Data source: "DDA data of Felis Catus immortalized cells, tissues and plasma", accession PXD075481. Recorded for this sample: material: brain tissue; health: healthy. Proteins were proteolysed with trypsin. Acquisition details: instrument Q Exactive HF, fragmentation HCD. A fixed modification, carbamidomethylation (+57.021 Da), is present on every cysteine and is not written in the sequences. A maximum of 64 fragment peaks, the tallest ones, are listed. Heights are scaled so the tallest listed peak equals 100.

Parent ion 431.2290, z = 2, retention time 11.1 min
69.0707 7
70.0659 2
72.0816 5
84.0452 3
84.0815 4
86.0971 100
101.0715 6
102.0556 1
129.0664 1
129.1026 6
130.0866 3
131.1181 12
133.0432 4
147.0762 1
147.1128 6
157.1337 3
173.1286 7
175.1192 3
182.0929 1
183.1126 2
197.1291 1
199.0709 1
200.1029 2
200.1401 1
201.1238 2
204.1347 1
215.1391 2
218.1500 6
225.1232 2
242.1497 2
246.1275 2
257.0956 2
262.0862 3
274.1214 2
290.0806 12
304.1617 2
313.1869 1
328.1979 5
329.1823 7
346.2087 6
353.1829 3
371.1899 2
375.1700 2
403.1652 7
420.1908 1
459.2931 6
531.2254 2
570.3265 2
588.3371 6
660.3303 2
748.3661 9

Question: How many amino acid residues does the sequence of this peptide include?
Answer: 7 amino acid residues.

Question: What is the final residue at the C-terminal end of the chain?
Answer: The residue is lysine (K).

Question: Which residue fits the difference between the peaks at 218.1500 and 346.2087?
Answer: The spacing comes out at 128.0587. That corresponds to glutamine (Q), residue mass 128.0586.

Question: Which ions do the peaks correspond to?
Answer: y1 +K 147.1128, y2 +A 218.1500, y3 +Q 346.2087, y4 +I 459.2931, y5 +E 588.3371, y6 +C 748.3661, b2 +IC 274.1214, b3 +E 403.1652, y1-H2O 129.1026, y1-NH3 130.0866, y2-H2O 200.1401, y2-NH3 201.1238, y3-H2O 328.1979, y3-NH3 329.1823, y5-H2O 570.3265, a2 246.1275, a3 375.1700, QA internal 200.1029, IQ internal 242.1497, CE-CO internal 262.0862, CE internal 290.0806, IQA internal 313.1869, EIQ-H2O internal 353.1829, EIQ internal 371.1899, CEIQ internal 531.2254, immonium E-H2O 84.0452, immonium K-NH3 84.0815, immonium L/I 86.0971, immonium Q 101.0715, immonium E 102.0556, immonium C(cam) 133.0432

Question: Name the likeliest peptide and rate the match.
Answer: ICEIQAK
Estimated probability: 99%

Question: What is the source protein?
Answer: Brain enriched myelin associated protein 1 (BCAS1, A0ABI7WJM4), residues 325 to 331.

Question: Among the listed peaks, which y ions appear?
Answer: y1, y2, y3, y4, y5 and y6.